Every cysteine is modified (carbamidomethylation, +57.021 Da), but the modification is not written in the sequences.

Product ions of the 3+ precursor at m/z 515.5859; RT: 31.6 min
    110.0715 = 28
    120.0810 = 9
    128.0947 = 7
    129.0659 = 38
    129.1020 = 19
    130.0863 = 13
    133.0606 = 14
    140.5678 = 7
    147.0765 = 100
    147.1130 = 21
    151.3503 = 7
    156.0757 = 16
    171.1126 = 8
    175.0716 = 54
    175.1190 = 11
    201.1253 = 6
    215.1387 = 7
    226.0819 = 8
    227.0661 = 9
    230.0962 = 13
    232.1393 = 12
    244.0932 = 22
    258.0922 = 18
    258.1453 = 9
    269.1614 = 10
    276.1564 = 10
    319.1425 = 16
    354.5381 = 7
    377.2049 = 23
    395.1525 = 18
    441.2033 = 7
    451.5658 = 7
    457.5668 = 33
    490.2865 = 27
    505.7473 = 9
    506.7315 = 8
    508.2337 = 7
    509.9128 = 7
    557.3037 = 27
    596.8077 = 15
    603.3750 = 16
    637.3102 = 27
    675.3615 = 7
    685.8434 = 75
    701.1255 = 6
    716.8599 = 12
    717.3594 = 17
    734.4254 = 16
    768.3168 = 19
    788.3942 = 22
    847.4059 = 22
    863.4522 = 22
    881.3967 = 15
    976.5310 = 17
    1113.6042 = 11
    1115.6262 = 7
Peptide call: SSPCHIEMILTEK (99%)
Formula: C65H109N17O22S2; Calculated mass: 1543.7375 Da; Precursor error: -1.0 ppm; Share of listed intensity explained: 64%; Backbone bonds with an ion: 11 of 12; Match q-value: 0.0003; Taxon: Homo sapiens; Termini: one end was not made by the enzyme; Order not shown by the fragments: none
Matched peaks: 147.1130 -> y1+, 276.1564 -> y2+, 377.2049 -> y3+, 490.2865 -> y4+, 603.3750 -> y5+, 734.4254 -> y6+, 863.4522 -> y7+, 976.5310 -> y8+, 1113.6042 -> y9+, 557.3037 -> y9++, 637.3102 -> y10++, 685.8434 -> y11++, 457.5668 -> y11+++, 175.0716 -> b2+, 129.1020 -> y1-H2O+, 130.0863 -> y1-NH3+, 258.1453 -> y2-H2O+, 147.0765 -> a2+, 509.9128 -> precursor-NH3+++, 215.1387 -> int LT, 230.0962 -> int PC-CO, 258.0922 -> int PC, 395.1525 -> int PCH, 508.2337 -> int PCHI, 768.3168 -> int PCHIEM, 110.0715 -> Imm-H

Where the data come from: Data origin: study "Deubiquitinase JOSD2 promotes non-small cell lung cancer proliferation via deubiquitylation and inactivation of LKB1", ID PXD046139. Species sampled: Homo sapiens. The study asks how the deubiquitinase JOSD2 promotes non-small cell lung cancer growth, and it identifies LKB1 as a substrate whose kinase activity JOSD2 suppresses. Sample details: material: cell lysate affinity pull-down. Proteolytic enzyme: trypsin. Fragmentation by HCD; spectra measured on Q Exactive Plus.